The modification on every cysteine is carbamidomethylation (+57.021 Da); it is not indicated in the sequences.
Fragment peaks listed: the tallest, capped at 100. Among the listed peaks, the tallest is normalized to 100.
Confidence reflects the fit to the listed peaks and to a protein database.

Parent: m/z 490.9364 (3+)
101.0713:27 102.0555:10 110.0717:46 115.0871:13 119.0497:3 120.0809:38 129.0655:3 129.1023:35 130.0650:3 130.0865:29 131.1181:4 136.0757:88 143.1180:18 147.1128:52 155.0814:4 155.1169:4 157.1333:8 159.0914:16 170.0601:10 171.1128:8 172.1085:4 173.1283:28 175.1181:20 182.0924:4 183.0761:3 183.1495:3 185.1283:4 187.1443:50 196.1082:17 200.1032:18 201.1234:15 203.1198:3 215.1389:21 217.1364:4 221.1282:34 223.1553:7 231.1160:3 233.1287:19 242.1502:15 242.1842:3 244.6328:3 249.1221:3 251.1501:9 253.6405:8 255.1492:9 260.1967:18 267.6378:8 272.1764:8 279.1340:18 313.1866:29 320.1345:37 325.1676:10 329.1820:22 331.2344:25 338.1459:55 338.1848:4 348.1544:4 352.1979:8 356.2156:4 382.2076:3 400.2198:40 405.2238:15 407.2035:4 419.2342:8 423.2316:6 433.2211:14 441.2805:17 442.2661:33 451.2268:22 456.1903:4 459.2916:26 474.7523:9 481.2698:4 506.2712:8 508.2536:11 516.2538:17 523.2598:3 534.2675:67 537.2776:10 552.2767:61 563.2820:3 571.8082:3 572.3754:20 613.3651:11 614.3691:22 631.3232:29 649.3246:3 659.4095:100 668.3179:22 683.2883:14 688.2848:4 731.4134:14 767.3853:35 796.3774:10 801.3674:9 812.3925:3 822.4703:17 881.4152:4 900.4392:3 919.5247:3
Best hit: EAHLTPYSLQAIK
Confidence in the match: 0.99
Theoretical neutral mass: 1469.7878 Da; Precursor error: -0.3 ppm; Explained intensity: 68%; Bonds covered: 10 of 12; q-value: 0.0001; Protein: Replication factor C subunit 1 (RFC1, P35251); Species: Homo sapiens; Neutral mass: 1469.787 Da; Order not fixed by the main ion series: E1-H3
Marked peaks: 101.0713 is imm Q; 102.0555 is a1; 110.0717 is imm H; 129.1023 is y1-H2O; 130.0865 is y1-NH3; 136.0757 is imm Y; 147.1128 is y1; 157.1333 is int AI-CO; 172.1085 is int QA-CO; 173.1283 is int SL-CO; 183.0761 is b2-H2O; 185.1283 is int AI; 187.1443 is int LT-CO; 200.1032 is int QA; 201.1234 is int SL; 215.1389 is int LT; 223.1553 is int HL-CO; 242.1502 is int LQ; 242.1842 is y2-H2O; 251.1501 is int HL; 260.1967 is y2; 267.6378 is b5-H2O++; 313.1866 is int LQA; 320.1345 is b3-H2O; 325.1676 is b6++; 329.1820 is int SLQ; 331.2344 is y3; 338.1459 is b3; 348.1544 is int PYS; 352.1979 is int HLT; 400.2198 is int SLQA; 423.2316 is a4; 433.2211 is b4-H2O; 441.2805 is y4-H2O; 442.2661 is y4-NH3; 451.2268 is b4; 459.2916 is y4; 534.2675 is b5-H2O; 552.2767 is b5; 572.3754 is y5; 631.3232 is b6-H2O; 649.3246 is b6; 659.4095 is y6; 812.3925 is b7; 822.4703 is y7; 881.4152 is b8-H2O; 919.5247 is y8

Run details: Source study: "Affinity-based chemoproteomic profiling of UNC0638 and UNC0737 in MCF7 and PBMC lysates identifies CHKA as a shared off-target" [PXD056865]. Organism: Homo sapiens. Affinity-based chemoproteomics was used to find protein targets of the G9a/GLP inhibitor UNC0638 and its inactive control UNC0737. A biotinylated UNC0638 analogue on streptavidin beads enriched binders from MCF7 or PBMC lysates pre-incubated with DMSO, UNC0638 or UNC0737 as competitors. Sample conditions: strain: MCF7; material: whole cell lysate; extract: affinity pull-down on immobilised UNC0965 (biotinylated UNC0638). Proteolysis: trypsin. MS used: Q Exactive. Fragments with a clear isotope pattern were recalculated as singly charged ions.